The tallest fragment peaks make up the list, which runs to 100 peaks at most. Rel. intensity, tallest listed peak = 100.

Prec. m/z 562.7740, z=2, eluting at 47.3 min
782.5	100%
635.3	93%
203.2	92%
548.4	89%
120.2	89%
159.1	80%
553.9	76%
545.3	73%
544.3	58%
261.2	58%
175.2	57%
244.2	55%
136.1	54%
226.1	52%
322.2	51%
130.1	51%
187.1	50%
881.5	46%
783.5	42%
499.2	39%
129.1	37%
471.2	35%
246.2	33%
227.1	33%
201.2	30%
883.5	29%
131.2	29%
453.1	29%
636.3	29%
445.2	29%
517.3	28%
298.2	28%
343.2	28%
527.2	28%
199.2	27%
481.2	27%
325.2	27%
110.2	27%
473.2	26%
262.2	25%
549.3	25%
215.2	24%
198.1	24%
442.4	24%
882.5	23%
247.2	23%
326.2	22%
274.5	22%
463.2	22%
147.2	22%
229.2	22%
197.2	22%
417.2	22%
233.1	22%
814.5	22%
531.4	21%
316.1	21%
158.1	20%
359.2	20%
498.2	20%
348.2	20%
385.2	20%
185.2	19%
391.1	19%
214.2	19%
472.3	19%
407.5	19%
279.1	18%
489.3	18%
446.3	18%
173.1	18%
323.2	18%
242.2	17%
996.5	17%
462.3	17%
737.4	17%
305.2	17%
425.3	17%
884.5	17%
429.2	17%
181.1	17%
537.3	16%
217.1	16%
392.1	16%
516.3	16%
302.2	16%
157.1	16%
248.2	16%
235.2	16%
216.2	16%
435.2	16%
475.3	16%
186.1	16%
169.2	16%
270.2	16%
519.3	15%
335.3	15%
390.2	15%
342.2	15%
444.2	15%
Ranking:
#1 QDVFSPEFR: secure, 99%
PTMs: none; Chemical formula: C51H73N13O16; Monoisotopic mass: 1123.5298 Da; Intensity explained: 33%; Protein match: Protein kinase domain-containing protein (Tb10.6k15.1800, Q38AA0); Residues: 124-132; Taxon: Trypanosoma brucei; Observed mass: 1123.533 Da
Explained peaks:
- 782.5: y6+
- 635.3: y5+
- 548.4: y4+
- 120.2: immonium F
- 553.9: precursor-H2O++
- 175.2: y1+
- 244.2: b2+
- 226.1: b2-H2O+
- 322.2: y2+
- 881.5: y7+
- 783.5: y6+ M+1
- 636.3: y5+ M+1
- 343.2: b3+
- 325.2: b3-H2O+
- 473.2: b4-NH3+
- 549.3: y4+ M+1
- 882.5: y7+ M+1
- 158.1: y1-NH3+
- 996.5: y8+
- 305.2: y2-NH3+
- 157.1: y1-H2O+

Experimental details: The specimen is from Trypanosoma brucei. Conditions of this sample: strain: procyclic form 29-13; material: mitochondrial extract; extract: streptavidin pulldown of biotinylated proteins; genotype: RESC6-TurboID, RESC14 RNAi. Protein cleavage by trypsin. Fragment spectra were generated by HCD and measured on Orbitrap Fusion Lumos. Fragment tolerance: 0.5 m/z.